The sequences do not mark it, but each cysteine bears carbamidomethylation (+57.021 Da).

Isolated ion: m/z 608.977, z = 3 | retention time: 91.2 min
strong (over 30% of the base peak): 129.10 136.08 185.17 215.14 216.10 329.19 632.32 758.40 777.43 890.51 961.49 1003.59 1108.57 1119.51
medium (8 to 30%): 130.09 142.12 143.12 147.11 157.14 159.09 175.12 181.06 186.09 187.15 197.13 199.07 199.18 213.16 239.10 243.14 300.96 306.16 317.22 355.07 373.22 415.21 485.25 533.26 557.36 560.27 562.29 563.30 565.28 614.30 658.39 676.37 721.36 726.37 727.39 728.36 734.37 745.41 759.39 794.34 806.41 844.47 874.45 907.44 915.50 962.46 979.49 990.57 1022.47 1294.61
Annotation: y1-H2O = 129.10, y1-NH3 = 130.09, y1 = 147.11, immonium W = 159.09, a2 = 187.15, b2-H2O = 197.13, b2 = 215.14, y4 = 485.25, y5 = 614.30, y6 = 727.39, y7 = 874.45, y8 = 961.49
Likeliest peptide: ITTGSAWFSFLESHNK
Est. probability: 0.90
Could also be: n/a
Modified residues: none
Elemental formula: C84H121N21O25
Calculated mass: 1823.8842 Da
Backbone bonds with an ion: 7 of 15
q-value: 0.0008
Source protein: Astrocytic phosphoprotein PEA-15 (PEA15, Q15121)
Residues the ladder does not order: I1-T2, T3-F8, S13-N15

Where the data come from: The sample under study is from Homo sapiens. Sample details: strain: HK-2; material: cells. The peptides come from proteins digested with trypsin. MS2 spectra: HCD, acquired on Q Exactive.